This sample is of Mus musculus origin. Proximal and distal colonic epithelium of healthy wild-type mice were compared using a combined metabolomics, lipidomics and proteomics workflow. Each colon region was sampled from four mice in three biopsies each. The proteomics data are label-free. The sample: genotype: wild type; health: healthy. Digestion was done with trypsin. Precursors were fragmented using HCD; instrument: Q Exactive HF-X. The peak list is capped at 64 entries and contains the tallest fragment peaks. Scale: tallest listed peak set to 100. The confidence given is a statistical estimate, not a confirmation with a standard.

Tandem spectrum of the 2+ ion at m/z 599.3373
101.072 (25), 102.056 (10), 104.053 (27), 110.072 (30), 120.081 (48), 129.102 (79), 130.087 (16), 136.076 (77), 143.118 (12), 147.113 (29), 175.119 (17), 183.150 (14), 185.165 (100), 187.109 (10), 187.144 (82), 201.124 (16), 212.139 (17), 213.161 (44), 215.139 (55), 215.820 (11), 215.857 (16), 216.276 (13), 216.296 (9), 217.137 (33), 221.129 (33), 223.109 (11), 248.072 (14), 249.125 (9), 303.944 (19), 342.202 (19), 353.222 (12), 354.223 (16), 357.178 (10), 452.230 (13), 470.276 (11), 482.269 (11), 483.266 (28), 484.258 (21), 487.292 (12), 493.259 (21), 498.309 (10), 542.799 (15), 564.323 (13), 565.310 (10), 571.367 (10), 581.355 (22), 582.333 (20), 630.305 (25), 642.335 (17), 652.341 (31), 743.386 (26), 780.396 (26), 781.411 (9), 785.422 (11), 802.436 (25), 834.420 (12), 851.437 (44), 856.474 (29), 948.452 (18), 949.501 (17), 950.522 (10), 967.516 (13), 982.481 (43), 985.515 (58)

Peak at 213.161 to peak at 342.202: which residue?
A gap of 129.041 fits glutamate (E), residue mass 129.043.

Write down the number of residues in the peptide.
10 residues in total.

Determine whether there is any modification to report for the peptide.
Yes. Present: carbamidomethylation on C6.

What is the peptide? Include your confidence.
LVELLC[Carbamidomethyl]HSVK
Probability: 99%

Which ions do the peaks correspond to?
185.165,a2
129.102,y1-18
985.515,y8
213.161,b2
110.072,Imm-H
856.474,y7
147.113,y1
743.386,y6
630.305,y5
484.258,y8-18^2
493.259,y8^2
342.202,b3
130.087,y1-17
542.799,y9^2
967.516,y8-18
470.276,y4
102.056,Imm-E
Probably mixed in: TLMAQSIYGGR (2+, m/z 598.81): y1 175.119, b2 215.139, y5 565.310, y6 652.341, y8 851.437, y9 982.481